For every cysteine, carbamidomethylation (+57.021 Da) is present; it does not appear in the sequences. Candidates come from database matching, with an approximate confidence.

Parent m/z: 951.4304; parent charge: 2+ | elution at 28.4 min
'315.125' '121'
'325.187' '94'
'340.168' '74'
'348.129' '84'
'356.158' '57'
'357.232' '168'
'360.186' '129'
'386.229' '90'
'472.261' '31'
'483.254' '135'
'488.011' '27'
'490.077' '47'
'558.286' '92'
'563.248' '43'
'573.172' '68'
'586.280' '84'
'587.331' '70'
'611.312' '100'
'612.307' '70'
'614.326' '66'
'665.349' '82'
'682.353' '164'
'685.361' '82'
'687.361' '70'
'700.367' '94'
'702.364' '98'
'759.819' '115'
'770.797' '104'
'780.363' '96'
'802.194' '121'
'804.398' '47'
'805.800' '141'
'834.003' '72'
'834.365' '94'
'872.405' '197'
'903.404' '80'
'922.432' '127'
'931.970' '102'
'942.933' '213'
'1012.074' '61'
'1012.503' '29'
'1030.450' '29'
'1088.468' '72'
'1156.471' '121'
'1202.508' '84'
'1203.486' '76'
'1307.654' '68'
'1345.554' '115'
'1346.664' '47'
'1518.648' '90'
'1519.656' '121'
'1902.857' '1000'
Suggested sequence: no reliable match

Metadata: The sample was sourced from Caulobacter vibrioides NA1000. Sample details: strain: NA1000; material: whole cells. Proteolytic enzyme: trypsin. Which instrument? timsTOF Pro.